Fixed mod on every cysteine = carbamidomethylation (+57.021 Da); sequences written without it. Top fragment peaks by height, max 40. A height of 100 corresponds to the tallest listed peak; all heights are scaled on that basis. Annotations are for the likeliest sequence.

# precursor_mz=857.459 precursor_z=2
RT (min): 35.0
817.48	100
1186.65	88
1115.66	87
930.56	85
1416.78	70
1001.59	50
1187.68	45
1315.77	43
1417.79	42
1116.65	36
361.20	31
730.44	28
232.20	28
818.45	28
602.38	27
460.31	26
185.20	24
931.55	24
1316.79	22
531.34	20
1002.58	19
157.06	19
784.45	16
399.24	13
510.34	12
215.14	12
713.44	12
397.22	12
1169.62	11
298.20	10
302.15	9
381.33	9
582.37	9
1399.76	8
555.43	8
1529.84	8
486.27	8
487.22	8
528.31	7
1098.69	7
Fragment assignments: a2 or y1-H2O at 157.06 | b2 at 185.20 | y2-NH3 at 215.14 | y2 at 232.20 | b3 at 298.20 | y3 at 361.20 | b4-H2O at 381.33 | b4 at 399.24 | y4 at 460.31 | b5-H2O at 510.34 | b5 at 528.31 | y5 at 531.34 | b6-NH3 at 582.37 | y6 at 602.38 | b7 at 713.44 | y7 at 730.44 | b8 at 784.45 | y8 at 817.48 | y8 M+1 at 818.45 | y9 at 930.56 | y9 M+1 at 931.55 | y10 at 1001.59 | y10 M+1 at 1002.58 | y11-NH3 at 1098.69 | y11 at 1115.66 | y11 M+1 at 1116.65 | y12-NH3 at 1169.62 | y12 at 1186.65 | y12 M+1 at 1187.68 | y13 at 1315.77 | y13 M+1 at 1316.79 | y14-NH3 at 1399.76 | y14 at 1416.78 | y14 M+1 at 1417.79 | y15 at 1529.84
Ranked matches:
* ALITEANALSQAAVEGR 99%
Theoretical neutral mass: 1712.9057 Da
Share of listed intensity explained: 96%
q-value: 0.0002
Neutral mass: 1712.903 Da
Residues whose order the peaks leave open: A1-L2, G16-R17

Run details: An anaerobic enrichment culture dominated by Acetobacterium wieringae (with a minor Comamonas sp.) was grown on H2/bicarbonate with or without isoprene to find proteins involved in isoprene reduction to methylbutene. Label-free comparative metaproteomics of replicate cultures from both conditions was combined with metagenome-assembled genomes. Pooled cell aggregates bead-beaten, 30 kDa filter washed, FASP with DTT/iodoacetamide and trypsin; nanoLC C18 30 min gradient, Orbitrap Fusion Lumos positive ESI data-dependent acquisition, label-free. The sample: organism: enrichment culture (Acetobacterium wieringae and Comamonas sp.); material: cells; medium: H2/bicarbonate minimal medium; treatment: isoprene; time: 10 days. Digestion: trypsin. Measured on Orbitrap Fusion Lumos (HCD). Fragment tolerance: 0.5 m/z.